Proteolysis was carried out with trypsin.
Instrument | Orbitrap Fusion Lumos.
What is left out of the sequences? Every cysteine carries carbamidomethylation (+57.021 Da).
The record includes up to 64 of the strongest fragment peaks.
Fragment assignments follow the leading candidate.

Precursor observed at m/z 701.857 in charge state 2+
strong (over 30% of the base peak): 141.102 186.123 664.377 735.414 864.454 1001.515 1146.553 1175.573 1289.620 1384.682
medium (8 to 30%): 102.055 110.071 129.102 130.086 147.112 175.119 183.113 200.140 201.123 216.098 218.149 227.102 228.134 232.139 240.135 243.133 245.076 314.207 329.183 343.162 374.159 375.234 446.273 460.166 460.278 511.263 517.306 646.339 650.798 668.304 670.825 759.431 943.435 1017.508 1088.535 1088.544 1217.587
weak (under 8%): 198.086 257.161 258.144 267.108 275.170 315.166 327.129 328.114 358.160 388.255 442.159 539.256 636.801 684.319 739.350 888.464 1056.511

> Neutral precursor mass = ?
The value is 1401.699 Da, the product of (m/z − 1.00728) and 2.

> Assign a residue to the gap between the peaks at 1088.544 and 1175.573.
For a gap of 87.029, the match is serine (S), with residue mass 87.032.

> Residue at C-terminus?
R, that is, arginine.

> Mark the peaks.
175.12 = y1+ +R, 375.23 = y3+ +SL, 446.27 = y4+ +A, 517.31 = y5+ +A, 664.38 = y6+ +F, 735.41 = y7+ +A, 864.45 = y8+ +E, 1001.52 = y9+ +H, 1088.54 = y10+ +S, 1175.57 = y11+ +S, 1289.62 = y12+ +N, 228.13 = b2+ +LN, 315.17 = b3+ +S, 539.26 = b5+ +SH, 668.30 = b6+ +E, 636.80 = y12-NH3++, 200.14 = a2+, 511.26 = a5+, 183.11 = SL-H2O internal, 201.12 = SL internal, 267.11 = HE internal, 102.06 = imm(E), 110.07 = imm(H)

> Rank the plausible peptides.
LNSSHEAFAASLR (99%)

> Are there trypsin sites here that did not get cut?
No missed cleavages.

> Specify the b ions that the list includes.
b2, b3, b5 and b6.

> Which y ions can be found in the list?
y1, y3, y4, y5, y6, y7, y8, y9, y10, y11 and y12.